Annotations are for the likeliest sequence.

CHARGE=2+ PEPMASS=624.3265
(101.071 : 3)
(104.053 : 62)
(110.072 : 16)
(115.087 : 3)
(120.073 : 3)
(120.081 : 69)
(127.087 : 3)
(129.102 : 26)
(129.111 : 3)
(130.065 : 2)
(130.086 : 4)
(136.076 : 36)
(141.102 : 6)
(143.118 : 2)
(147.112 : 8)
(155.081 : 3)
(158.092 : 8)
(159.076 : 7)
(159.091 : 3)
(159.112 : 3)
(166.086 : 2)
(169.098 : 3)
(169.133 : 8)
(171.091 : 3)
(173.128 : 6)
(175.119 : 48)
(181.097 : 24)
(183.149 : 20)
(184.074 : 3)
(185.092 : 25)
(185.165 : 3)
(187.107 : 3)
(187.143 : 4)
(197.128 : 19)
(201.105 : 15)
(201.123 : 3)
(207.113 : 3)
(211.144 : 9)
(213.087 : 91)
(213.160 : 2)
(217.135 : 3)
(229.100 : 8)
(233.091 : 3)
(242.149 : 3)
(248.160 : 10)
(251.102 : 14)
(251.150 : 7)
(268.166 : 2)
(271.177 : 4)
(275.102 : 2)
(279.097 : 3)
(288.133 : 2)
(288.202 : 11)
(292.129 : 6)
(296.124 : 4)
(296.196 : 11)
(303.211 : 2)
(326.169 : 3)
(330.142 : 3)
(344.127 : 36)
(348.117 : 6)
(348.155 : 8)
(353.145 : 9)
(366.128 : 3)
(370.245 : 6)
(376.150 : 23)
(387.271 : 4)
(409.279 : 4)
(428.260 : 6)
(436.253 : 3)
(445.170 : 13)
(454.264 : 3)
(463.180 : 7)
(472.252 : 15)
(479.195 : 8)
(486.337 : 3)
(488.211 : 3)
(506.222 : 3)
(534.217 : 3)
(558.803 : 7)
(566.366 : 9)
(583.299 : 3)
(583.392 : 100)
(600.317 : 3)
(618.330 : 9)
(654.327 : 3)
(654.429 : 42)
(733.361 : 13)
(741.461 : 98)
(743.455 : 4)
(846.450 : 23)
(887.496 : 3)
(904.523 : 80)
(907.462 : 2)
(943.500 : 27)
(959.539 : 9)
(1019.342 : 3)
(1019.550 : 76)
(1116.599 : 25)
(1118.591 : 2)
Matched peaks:
583.392 → y5
741.461 → y7
213.087 → int(PD)
904.523 → y8
1019.550 → y9
104.053 → immonium M
175.119 → y1
654.429 → y6
344.127 → b3
136.076 → immonium Y
185.092 → int(PD-CO)
1116.599 → y10
376.150 → int(PDY)
197.128 → int(PV)
201.105 → a2
251.102 → int(YS)
288.202 → y2
296.196 → int(PVV)
566.366 → y5-NH3
169.133 → int(PV-CO)
158.092 → y1-NH3
229.100 → b2
558.803 → y10^2+
463.180 → int(PDYS)
159.076 → int(SA)
141.102 → int(AP-CO)
370.245 → y3-NH3
348.117 → int(DYS-H2O)
271.177 → y2-NH3
387.271 → y3
409.279 → int(PVVL)
366.128 → int(DYS)
279.097 → int(DY)
534.217 → int(PDYSA)
233.091 → int(YS-H2O)
185.165 → int(VL-CO)
887.496 → y8-NH3
169.098 → int(AP)
486.337 → y4
213.160 → int(VL)
268.166 → int(APV)
Best hit: MPDYSAPVVLR - 99%
Calculated mass: 1246.6380 Da
Bond coverage: 10 of 10
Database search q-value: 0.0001
From protein: Developmentally regulated GTP-binding protein 1 (NCU00389, Q7RYS1)
Species: Neurospora crassa
Neutral mass: 1246.638 Da
Residues whose order the peaks leave open: none

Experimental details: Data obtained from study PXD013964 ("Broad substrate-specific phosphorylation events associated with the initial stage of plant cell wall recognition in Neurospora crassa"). Taxon: Neurospora crassa. Conditions of this sample: strain: FGSC 2489; genotype: wild type; medium: Vogel's salts, pre-grown on 2% sucrose; treatment: glucomannodextrins; dose: 2 mM; time: 2 minute. Cleaved with trypsin. Spectrometer: Q Exactive.